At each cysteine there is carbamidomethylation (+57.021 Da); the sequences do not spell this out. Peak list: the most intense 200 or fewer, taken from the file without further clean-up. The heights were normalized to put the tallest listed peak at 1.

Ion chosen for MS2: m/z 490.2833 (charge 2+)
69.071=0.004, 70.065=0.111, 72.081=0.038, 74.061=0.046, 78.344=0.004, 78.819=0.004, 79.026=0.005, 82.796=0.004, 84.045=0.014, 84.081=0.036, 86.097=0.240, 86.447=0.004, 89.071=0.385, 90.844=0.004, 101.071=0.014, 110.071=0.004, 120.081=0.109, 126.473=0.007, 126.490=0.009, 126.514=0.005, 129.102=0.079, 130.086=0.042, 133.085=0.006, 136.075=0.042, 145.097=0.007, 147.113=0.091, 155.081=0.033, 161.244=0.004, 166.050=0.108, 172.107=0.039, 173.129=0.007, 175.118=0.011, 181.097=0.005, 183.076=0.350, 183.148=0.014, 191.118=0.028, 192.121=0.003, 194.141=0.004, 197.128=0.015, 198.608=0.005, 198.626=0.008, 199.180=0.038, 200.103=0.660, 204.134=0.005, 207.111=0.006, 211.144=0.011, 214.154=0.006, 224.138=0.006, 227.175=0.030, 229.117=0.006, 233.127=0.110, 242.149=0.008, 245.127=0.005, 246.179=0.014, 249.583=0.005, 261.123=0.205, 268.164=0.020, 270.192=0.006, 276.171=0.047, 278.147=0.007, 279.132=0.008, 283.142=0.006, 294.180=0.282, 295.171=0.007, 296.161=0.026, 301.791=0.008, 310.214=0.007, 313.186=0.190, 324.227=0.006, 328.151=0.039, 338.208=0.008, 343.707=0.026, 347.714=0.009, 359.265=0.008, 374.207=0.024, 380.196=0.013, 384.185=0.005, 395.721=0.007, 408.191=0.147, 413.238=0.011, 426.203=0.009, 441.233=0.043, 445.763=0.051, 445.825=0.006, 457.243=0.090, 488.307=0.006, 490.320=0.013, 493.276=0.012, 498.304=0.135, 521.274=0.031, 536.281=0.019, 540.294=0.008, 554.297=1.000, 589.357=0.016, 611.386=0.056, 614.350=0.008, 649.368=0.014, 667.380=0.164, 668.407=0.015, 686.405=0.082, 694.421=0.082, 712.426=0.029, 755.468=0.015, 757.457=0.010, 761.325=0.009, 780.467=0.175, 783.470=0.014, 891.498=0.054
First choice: AQLIPYFK - 99%
PTMs: none
Elemental formula: C49H74N10O11
Theoretical neutral mass: 978.5539 Da
Matched intensity: 73%
Source protein: Phosphoglucomutase (SMACR_04221, A0A8S8ZTC5)
Location: 307-314
Precursor neutral mass: 978.552 Da
Cleavage: one end was not made by the enzyme
Residues whose order the peaks leave open: A1-Q2
Peak identities:
imm(P) 70.065
imm(Q-NH3) 84.045
imm(K-NH3) 84.081
imm(L/I) 86.097
imm(Q) 101.071
imm(F) 120.081
y1-H2O 129.102
y1-NH3 130.086
imm(Y) 136.075
y1 147.113
a2 172.107
b2-NH3 183.076
int IP-CO 183.148
int LI-CO 199.180
b2 200.103
int IP 211.144
int QL-CO 214.154
int LI 227.175
int PY-CO 233.127
int QL 242.149
int PY 261.123
y2-H2O 276.171
y2 294.180
b3-NH3 296.161
b3 313.186
int LIP 324.227
int IPY 374.207
int PYF 408.191
y3 457.243
int IPYF 521.274
y4 554.297
y5 667.380
y6 780.467
y7-NH3 891.498

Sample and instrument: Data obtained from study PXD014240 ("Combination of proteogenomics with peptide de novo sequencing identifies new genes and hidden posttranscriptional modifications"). Species sampled: Sordaria macrospora. Sample details: strain: R19027 (wild type); genotype: wild type; genome: PRJNA391581; material: mycelium; time: 7 days; medium: BMM liquid medium; method: trypsin digestion, pH 8. The proteins underwent trypsin digestion.